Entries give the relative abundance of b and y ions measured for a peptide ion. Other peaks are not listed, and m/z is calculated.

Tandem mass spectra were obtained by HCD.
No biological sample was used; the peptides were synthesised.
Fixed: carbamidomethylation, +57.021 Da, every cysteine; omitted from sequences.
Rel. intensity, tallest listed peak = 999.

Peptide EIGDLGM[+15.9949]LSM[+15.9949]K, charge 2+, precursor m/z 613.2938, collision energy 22
BEGIN PEAKS
[147.11 128] = y1
[243.13 325] = b2
[294.15 97] = y2
[300.16 23] = b3
[381.18 338] = y3
[406.21 84] = y7²⁺
[415.18 108] = b4
[463.72 50] = y8²⁺
[492.23 331] = y9²⁺
[494.26 207] = y4
[528.27 114] = b5
[548.77 76] = y10²⁺
[585.29 64] = b6
[641.30 119] = y5
[698.32 999] = y6
[732.32 28] = b7
[811.41 278] = y7
[845.41 39] = b8
[926.43 69] = y8
[983.45 636] = y9
[1079.47 18] = b10
END PEAKS

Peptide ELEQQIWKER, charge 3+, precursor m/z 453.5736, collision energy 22
BEGIN PEAKS
[175.12 21] = y1
[216.63 53] = y3²⁺
[243.13 39] = b2
[304.16 30] = y2
[309.67 157] = y4²⁺
[366.21 191] = y5²⁺
[430.24 430] = y6²⁺
[432.26 41] = y3
[494.27 611] = y7²⁺
[558.79 999] = y8²⁺
[615.34 60] = y9²⁺
[618.34 65] = y4
[628.29 2] = b5
[731.42 20] = y5
[741.38 2] = b6
[859.48 10] = y6
END PEAKS

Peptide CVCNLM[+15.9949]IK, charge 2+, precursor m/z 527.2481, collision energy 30
BEGIN PEAKS
[147.11 110] = y1
[260.11 292] = b2
[260.20 96] = y2
[397.70 59] = y6²⁺
[407.23 119] = y3
[420.14 69] = b3
[447.23 24] = y7²⁺
[520.32 102] = y4
[534.18 21] = b4
[634.36 192] = y5
[647.26 40] = b5
[794.39 999] = y6
[893.46 97] = y7
[907.38 5] = b7
END PEAKS

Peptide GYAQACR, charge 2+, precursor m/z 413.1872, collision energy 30
BEGIN PEAKS
[175.12 292] = y1
[221.09 294] = b2
[406.19 325] = y3
[534.25 438] = y4
[605.28 999] = y5
END PEAKS

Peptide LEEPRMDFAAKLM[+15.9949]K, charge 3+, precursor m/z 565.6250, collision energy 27
BEGIN PEAKS
[147.11 85] = y1
[243.13 470] = b2
[268.17 11] = y4²⁺
[294.15 46] = y2
[303.69 32] = y5²⁺
[339.20 38] = y6²⁺
[372.18 70] = b3
[407.23 65] = y3
[412.74 157] = y7²⁺
[436.20 31] = b7²⁺
[509.74 22] = b8²⁺
[535.33 39] = y4
[545.26 19] = b9²⁺
[606.36 129] = y5
[613.82 19] = y10²⁺
[644.82 30] = b11²⁺
[662.35 818] = y11²⁺
[677.40 68] = y6
[701.36 21] = b12²⁺
[726.87 999] = y12²⁺
[774.88 23] = b13²⁺
[791.39 813] = y13²⁺
[824.47 37] = y7
[871.40 131] = b7
[939.50 10] = y8
[1018.47 42] = b8
[1089.50 24] = b9
[1160.54 34] = b10
END PEAKS

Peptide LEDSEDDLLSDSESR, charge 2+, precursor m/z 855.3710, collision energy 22
BEGIN PEAKS
[175.12 59] = y1
[243.13 346] = b2
[262.15 73] = y2
[358.16 62] = b3
[445.19 59] = b4
[478.23 88] = y4
[574.24 65] = b5
[593.25 139] = y5
[680.28 618] = y6
[689.26 77] = b6
[734.31 108] = y13²⁺
[793.37 999] = y7
[804.29 97] = b7
[906.45 120] = y8
[917.37 148] = b8
[1021.48 143] = y9
[1030.46 217] = b9
[1117.49 59] = b10
[1136.51 156] = y10
[1232.52 79] = b11
[1265.55 91] = y11
[1352.58 111] = y12
[1467.61 185] = y13
END PEAKS

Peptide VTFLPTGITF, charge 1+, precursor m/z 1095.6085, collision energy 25
BEGIN PEAKS
[201.12 6] = b2
[267.13 13] = y2
[348.19 89] = b3
[380.22 2] = y3
[437.24 7] = y4
[461.28 87] = b4
[538.29 7] = y5
[558.33 17] = b5
[635.34 999] = y6
[659.38 27] = b6
[716.40 119] = b7
[748.42 101] = y7
[829.48 208] = b8
[895.49 19] = y8
[930.53 48] = b9
[996.54 2] = y9
END PEAKS

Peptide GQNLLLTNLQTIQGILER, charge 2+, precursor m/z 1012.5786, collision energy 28
BEGIN PEAKS
[175.12 234] = y1
[186.09 401] = b2
[300.13 621] = b3
[413.21 748] = b4
[417.25 584] = y3
[526.30 247] = b5
[587.35 498] = y5
[639.38 142] = b6
[715.41 687] = y6
[740.43 146] = b7
[828.49 144] = y7
[929.54 734] = y8
[1057.60 666] = y9
[1170.68 658] = y10
[1284.73 755] = y11
[1385.77 999] = y12
[1498.86 592] = y13
END PEAKS

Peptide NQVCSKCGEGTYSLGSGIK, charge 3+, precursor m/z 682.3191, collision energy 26
BEGIN PEAKS
[147.11 58] = y1
[243.11 509] = b2
[342.18 222] = b3
[412.73 29] = y8²⁺
[461.27 99] = y5
[502.21 19] = b4
[532.22 23] = b9²⁺
[574.36 67] = y6
[589.24 21] = b5
[611.25 58] = b11²⁺
[661.39 249] = y7
[728.86 66] = y14²⁺
[772.37 160] = y15²⁺
[824.45 272] = y8
[852.39 776] = y16²⁺
[901.92 999] = y17²⁺
[925.50 68] = y9
[982.52 171] = y10
[1120.45 20] = b10
[1328.62 20] = y13
END PEAKS

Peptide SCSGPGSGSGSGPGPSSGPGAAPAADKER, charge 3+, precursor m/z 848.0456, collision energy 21
BEGIN PEAKS
[175.12 30] = y1
[248.07 687] = b2
[335.10 160] = b3
[392.12 222] = b4
[393.71 342] = y7²⁺
[429.23 190] = y8²⁺
[432.26 51] = y3
[464.75 41] = y9²⁺
[489.18 22] = b5
[541.78 225] = y11²⁺
[546.20 56] = b6
[547.28 16] = y4
[570.29 156] = y12²⁺
[613.81 92] = y13²⁺
[618.32 27] = y5
[633.23 154] = b7
[657.33 11] = y14²⁺
[689.36 10] = y6
[690.25 47] = b8
[705.85 112] = y15²⁺
[734.36 30] = y16²⁺
[777.28 71] = b9
[782.89 266] = y17²⁺
[786.41 320] = y7
[811.40 274] = y18²⁺
[854.92 134] = y19²⁺
[857.45 113] = y8
[883.43 257] = y20²⁺
[921.34 85] = b11
[926.94 170] = y21²⁺
[928.48 21] = y9
[955.45 626] = y22²⁺
[978.36 60] = b12
[985.51 11] = y10
[998.97 197] = y23²⁺
[1027.48 91] = y24²⁺
[1076.01 721] = y25²⁺
[1082.56 66] = y11
[1104.52 457] = y26²⁺
[1132.43 36] = b14
[1148.03 999] = y27²⁺
[1184.51 16] = b28²⁺
[1316.52 14] = b16
[1403.55 28] = b17
[1460.57 32] = b18
[1685.68 22] = b21
[1756.72 44] = b22
END PEAKS

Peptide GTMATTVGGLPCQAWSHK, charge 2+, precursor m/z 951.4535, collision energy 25
BEGIN PEAKS
[371.20 57] = y3
[557.28 42] = y4
[628.32 67] = y5
[662.32 65] = b7
[720.86 49] = y13²⁺
[771.38 142] = y14²⁺
[806.90 146] = y15²⁺
[872.42 76] = y16²⁺
[889.44 161] = b10
[1013.46 881] = y8
[1126.55 47] = y9
[1183.57 219] = y10
[1240.59 999] = y11
[1339.66 218] = y12
[1440.71 190] = y13
[1541.75 49] = y14
END PEAKS

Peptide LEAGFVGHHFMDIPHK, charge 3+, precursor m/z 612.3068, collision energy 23
BEGIN PEAKS
[147.11 39] = y1
[243.13 504] = b2
[284.17 10] = y2
[314.17 75] = b3
[371.19 14] = b4
[381.22 79] = y3
[444.23 9] = y7²⁺
[474.74 17] = b9²⁺
[494.31 76] = y4
[512.76 31] = y8²⁺
[518.26 23] = b5
[548.27 14] = b10²⁺
[581.28 31] = y9²⁺
[609.80 102] = y10²⁺
[617.33 16] = b6
[659.33 92] = y11²⁺
[671.31 32] = b12²⁺
[674.35 13] = b7
[727.85 15] = b13²⁺
[732.86 86] = y12²⁺
[740.38 36] = y6
[761.37 245] = y13²⁺
[776.37 16] = b14²⁺
[796.89 999] = y14²⁺
[811.41 13] = b8
[844.90 23] = b15²⁺
[861.41 166] = y15²⁺
[887.44 16] = y7
[1024.50 13] = y8
END PEAKS